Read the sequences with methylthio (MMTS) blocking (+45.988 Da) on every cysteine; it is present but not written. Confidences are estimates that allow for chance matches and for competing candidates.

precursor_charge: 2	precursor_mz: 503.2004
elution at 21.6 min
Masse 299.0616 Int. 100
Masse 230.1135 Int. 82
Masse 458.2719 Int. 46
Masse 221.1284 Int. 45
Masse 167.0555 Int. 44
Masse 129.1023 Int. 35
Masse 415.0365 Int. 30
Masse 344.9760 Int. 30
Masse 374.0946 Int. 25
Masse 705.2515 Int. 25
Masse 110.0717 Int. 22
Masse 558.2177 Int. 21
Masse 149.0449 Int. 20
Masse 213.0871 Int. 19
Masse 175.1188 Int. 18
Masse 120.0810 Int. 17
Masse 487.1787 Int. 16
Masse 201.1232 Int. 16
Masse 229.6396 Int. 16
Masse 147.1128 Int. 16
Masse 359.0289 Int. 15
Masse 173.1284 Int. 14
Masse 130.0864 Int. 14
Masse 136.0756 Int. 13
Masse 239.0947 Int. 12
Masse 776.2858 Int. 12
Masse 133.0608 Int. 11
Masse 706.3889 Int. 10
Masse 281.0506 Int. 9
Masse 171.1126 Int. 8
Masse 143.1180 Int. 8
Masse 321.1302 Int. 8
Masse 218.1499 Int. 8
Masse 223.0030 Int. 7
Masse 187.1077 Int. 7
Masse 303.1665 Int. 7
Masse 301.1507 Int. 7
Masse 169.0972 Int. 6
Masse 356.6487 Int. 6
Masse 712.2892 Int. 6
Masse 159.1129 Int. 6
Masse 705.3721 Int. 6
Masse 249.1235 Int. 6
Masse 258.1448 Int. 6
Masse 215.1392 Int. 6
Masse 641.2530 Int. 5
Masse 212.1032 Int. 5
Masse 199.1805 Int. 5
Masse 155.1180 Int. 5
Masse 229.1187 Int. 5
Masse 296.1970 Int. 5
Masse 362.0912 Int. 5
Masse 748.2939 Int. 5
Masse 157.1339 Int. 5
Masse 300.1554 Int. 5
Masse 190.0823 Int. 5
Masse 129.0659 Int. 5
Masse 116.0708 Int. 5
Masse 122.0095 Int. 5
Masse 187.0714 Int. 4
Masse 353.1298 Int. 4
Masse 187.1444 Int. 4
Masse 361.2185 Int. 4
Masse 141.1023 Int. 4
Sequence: SCHLAM[+15.9949]APN (very high)
Mods: oxidation on M6
Chemical formula: C39H64N12O13S3
Calculated monoisotopic mass: 1004.3878 Da
Error: -1.5 ppm
Matched intensity: 29%
Backbone bonds with an ion: 6 of 8
Observed mass: 1004.386 Da
Peptide ends: one end was not made by the enzyme
Order not fixed by the main ion series: S1-H3
Fragment ions: 110.0717 -> imm(H) | 133.0608 -> y1 | 212.1032 -> y2-H2O | 213.0871 -> y2-NH3 | 230.1135 -> y2 | 301.1507 -> y3 | 353.1298 -> b6 2+ | 374.0946 -> b3 | 487.1787 -> b4 | 558.2177 -> b5 | 641.2530 -> b6-CH4SO | 705.2515 -> b6 | 705.3721 -> y7-CH4SO | 712.2892 -> b7-CH4SO | 748.2939 -> a7 | 776.2858 -> b7

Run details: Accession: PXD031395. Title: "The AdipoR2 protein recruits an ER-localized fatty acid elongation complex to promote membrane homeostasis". The study's record names Caenorhabditis elegans and Homo sapiens. Experimental condition: strain: HEK293; material: cells; genotype: HA::AdipoR2 stable expression; extract: anti-HA immunoprecipitate; method: Q Exactive HF, HCD. The proteins underwent trypsin digestion. Fragmentation | HCD.